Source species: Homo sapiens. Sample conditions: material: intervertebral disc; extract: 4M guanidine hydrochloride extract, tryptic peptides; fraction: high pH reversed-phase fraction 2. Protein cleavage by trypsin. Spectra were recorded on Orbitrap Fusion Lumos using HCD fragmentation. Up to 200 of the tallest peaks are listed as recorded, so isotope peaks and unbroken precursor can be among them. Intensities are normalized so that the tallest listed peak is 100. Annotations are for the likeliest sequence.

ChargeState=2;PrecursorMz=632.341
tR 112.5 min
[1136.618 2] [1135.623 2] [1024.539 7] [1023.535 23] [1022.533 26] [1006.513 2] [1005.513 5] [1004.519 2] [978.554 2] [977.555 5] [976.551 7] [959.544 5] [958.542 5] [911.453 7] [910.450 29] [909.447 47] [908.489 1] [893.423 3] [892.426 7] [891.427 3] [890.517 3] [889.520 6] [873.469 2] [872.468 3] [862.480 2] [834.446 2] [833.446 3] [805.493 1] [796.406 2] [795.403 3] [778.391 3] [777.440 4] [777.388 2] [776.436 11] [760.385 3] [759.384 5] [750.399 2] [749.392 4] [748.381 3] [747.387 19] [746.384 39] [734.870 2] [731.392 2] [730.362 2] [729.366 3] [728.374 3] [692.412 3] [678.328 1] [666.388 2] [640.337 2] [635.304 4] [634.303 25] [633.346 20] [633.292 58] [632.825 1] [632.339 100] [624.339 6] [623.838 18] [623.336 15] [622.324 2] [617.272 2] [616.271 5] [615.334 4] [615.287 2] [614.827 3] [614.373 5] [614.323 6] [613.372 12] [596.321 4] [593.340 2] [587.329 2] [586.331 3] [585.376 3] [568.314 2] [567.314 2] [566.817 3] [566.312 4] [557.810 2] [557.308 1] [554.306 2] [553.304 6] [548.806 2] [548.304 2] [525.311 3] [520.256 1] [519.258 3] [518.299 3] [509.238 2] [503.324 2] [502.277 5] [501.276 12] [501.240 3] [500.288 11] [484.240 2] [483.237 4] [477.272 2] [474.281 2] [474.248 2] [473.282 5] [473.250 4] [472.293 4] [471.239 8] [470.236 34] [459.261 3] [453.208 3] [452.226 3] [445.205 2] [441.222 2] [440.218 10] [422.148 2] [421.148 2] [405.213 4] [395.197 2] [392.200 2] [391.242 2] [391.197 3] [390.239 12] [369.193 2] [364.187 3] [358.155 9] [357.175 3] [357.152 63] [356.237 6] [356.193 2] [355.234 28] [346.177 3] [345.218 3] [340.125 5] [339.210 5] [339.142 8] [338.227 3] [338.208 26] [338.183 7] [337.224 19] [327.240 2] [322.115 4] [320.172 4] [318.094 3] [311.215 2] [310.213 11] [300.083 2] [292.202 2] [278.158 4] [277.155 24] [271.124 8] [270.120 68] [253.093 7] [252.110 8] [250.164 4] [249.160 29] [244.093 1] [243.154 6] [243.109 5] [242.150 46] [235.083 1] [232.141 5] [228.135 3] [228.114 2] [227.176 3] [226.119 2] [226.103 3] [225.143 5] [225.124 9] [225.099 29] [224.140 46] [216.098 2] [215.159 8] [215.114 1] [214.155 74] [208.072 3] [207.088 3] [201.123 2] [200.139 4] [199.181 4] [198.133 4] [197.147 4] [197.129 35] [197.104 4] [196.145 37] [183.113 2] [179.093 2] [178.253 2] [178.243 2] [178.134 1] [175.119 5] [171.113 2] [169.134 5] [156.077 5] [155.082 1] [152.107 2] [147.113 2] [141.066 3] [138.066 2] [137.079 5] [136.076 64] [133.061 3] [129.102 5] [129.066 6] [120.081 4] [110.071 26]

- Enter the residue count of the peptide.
  It contains 10 residues.

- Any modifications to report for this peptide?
  No, none to report.

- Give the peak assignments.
  632.339  parent^2
214.155  a2
270.120  y2
136.076  immonium Y
357.152  y3
909.447  y7
242.150  b2
224.140  b2-H2O
746.384  y6
470.236  y4
910.450  y7+i
225.099  SH internal
249.160  IY-CO internal
355.234  b3
1022.533  y8
338.208  b3-NH3
110.071  immonium H
277.155  IY internal
1023.535  y8+i
337.224  b3-H2O
747.387  y6+i
623.838  parent-H2O^2+i
623.336  parent-H2O^2
501.276  b4-NH3
613.372  b5-H2O
390.239  LIY internal
500.288  b4-H2O
776.436  b6-H2O
440.218  YLY internal
358.155  y3+i
225.124  b2-NH3
215.159  a2+i
271.124  y2+i
252.110  y2-H2O
471.239  y4+i
339.142  y3-H2O
338.183  LSH internal
911.453  y7+2i
976.551  b8-H2O
892.426  y7-NH3
253.093  y2-NH3
1024.539  y8+2i
889.520  b7-H2O
624.339  parent-H2O^2+2i
356.237  b3+i
553.304  IYLY internal
243.154  b2+i
977.555  b8-H2O+i
340.125  y3-NH3
225.143  b2-H2O+i
616.271  y5-NH3
339.210  b3-NH3+i
502.277  b4-NH3+i
137.079  immonium Y+i
614.373  b5-H2O+i
1005.513  y8-NH3
250.164  IY-CO internal+i
566.312  b9^2
197.104  SH-CO internal
278.158  IY internal+i
199.181  LI-CO internal
320.172  LSH-H2O internal
777.440  b6-H2O+i
518.299  b4
453.208  y4-NH3
893.423  y7-NH3+i
566.817  b9^2+i
890.517  b7-H2O+i
364.187  YLS internal
452.226  y4-H2O
207.088  SH-H2O internal
346.177  YLS-H2O internal
728.374  y6-H2O
338.227  b3-H2O+i
133.061  y1
226.103  SH internal+i
227.176  LI internal
1135.623  y9
615.287  y5-H2O
1006.513  y8-NH3+i
568.314  y9^2
183.113  LS-H2O internal
441.222  YLY internal+i
554.306  IYLY internal+i
391.242  LIY internal+i
327.240  a3
201.123  LS internal
557.810  b9-H2O^2+i
617.272  y5-NH3+i
1004.519  y8-H2O
567.314  b9^2+2i
978.554  b8-H2O+2i
1136.618  y9+i
503.324  LIYL internal
477.272  LYLS internal
557.308  b9-H2O^2

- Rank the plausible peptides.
  - QLIYLYLSHN (0.99)

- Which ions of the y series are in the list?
  y1, y2, y3, y4, y6, y7, y8 and y9.

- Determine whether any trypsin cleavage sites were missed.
  Missed cleavages: none.

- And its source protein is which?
  Chondroadherin (CHAD, O15335), residues 100 to 109.

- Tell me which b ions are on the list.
  b2, b3, b4 and b9.